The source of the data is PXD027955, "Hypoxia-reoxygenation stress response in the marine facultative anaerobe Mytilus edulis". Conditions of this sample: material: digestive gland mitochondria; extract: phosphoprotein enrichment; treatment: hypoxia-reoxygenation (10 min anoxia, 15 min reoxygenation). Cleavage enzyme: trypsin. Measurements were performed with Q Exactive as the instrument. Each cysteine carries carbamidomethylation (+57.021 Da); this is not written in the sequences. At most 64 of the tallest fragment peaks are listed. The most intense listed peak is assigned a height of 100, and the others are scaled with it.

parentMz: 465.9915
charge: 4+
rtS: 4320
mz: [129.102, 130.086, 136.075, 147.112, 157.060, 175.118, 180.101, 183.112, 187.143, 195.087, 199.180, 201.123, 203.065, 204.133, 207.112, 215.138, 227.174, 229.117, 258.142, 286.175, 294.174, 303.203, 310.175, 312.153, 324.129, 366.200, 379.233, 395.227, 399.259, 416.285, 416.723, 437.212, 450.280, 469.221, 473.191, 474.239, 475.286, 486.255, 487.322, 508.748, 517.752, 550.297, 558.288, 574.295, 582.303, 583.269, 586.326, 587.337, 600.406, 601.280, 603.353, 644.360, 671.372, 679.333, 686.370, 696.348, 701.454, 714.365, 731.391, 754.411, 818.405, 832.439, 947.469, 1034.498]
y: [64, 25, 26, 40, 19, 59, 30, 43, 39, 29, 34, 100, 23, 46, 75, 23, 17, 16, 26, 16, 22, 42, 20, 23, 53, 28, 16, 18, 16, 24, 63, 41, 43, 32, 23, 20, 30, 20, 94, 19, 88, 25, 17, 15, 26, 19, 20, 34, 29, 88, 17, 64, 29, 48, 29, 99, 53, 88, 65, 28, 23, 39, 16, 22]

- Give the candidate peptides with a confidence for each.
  {"KLEDDIISDTSGHFKR": "confident"}

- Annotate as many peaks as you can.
  y1: 175.12
y3: 450.28
y4: 587.34
y4++: 294.17
y5: 644.36
y6: 731.39
y6++: 366.20
y7: 832.44
y7++: 416.72
y8: 947.47
y8++: 474.24
y9: 1034.50
y9++: 517.75
y10++: 574.30
b4: 486.26
b5: 601.28
b6: 714.37
y9-H2O++: 508.75
b5-H2O: 583.27
b6-H2O: 696.35
a6: 686.37

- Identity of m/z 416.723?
  The m/z 416.723 peak is y7++, meaning the last 7 residues (TSGHFKR), charge 2+.